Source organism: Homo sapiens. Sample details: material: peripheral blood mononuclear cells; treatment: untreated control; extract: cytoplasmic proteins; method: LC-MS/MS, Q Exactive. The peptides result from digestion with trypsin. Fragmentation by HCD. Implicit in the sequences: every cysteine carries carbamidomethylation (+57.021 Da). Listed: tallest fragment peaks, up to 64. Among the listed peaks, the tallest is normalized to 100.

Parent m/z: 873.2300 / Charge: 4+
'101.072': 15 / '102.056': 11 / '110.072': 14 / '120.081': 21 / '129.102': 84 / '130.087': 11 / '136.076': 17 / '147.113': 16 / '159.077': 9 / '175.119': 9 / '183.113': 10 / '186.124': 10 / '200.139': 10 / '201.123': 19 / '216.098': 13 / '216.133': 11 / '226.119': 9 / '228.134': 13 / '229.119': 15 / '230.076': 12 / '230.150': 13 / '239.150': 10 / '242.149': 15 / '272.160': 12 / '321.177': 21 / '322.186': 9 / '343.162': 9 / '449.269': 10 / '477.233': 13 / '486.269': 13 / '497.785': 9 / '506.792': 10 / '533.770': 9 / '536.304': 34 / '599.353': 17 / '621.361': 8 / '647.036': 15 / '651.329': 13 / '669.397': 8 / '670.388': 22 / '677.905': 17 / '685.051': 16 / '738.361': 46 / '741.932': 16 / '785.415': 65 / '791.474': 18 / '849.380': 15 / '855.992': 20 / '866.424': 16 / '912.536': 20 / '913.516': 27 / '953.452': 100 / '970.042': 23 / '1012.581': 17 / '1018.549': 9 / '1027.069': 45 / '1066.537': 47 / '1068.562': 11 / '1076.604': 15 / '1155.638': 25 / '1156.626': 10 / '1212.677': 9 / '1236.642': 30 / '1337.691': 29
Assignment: VRTELADKVTKLQVELDNVTGLLSQSDSKSSK with an M+1 precursor - 90%
Chemical formula: C148H258N42O54
Calculated mass: 3487.8734 Da
Bonds covered: 26 of 31
Protein match: Myosin-9 (MYH9, P35579)
Species: Homo sapiens
Neutral mass: 3488.891 Da (M+1 peak)
Residues whose order the peaks leave open: V1-E4, T10-K11
Assignments:
'101.072': 15 "Q immonium" / '102.056': 11 "E immonium" / '110.072': 14 "?" / '120.081': 21 "b2-NH3++" / '129.102': 84 "y1-H2O" / '130.087': 11 "y1-NH3" / '136.076': 17 "?" / '147.113': 16 "y1" / '159.077': 9 "int(TG)" / '175.119': 9 "?" / '183.113': 10 "int(VT-H2O)" / '186.124': 10 "?" / '200.139': 10 "int(QV-CO)" / '201.123': 19 "int(VT)" / '216.098': 13 "int(SQ)" / '216.133': 11 "y2-H2O" / '226.119': 9 "?" / '228.134': 13 "int(QV)" / '229.119': 15 "int(VE)" / '230.076': 12 "int(DN)" / '230.150': 13 "int(TK)" / '239.150': 10 "b2-NH3" / '242.149': 15 "int(LQ)" / '272.160': 12 "int(TGL)" / '321.177': 21 "y3" / '322.186': 9 "?" / '343.162': 9 "int(LDN)" / '449.269': 10 "y4" / '477.233': 13 "y9++" / '486.269': 13 "b4" / '497.785': 9 "b9-H2O++" / '506.792': 10 "b9++" / '533.770': 9 "y10++" / '536.304': 34 "y5" / '599.353': 17 "b5" / '621.361': 8 "b11++" / '647.036': 15 "b17+++" / '651.329': 13 "y6" / '669.397': 8 "b12-NH3++" / '670.388': 22 "b6" / '677.905': 17 "b12++" / '685.051': 16 "b18+++" / '738.361': 46 "y7" / '741.932': 16 "b13++" / '785.415': 65 "b7" / '791.474': 18 "b14++" / '849.380': 15 "?" / '855.992': 20 "b15++" / '866.424': 16 "y8" / '912.536': 20 "b16++" / '913.516': 27 "b8" / '953.452': 100 "y9" / '970.042': 23 "b17++" / '1012.581': 17 "b9" / '1018.549': 9 "b18-NH3++" / '1027.069': 45 "b18++" / '1066.537': 47 "y10" / '1068.562': 11 "?" / '1076.604': 15 "b19++" / '1155.638': 25 "b21++" / '1156.626': 10 "?" / '1212.677': 9 "?" / '1236.642': 30 "y12" / '1337.691': 29 "y13"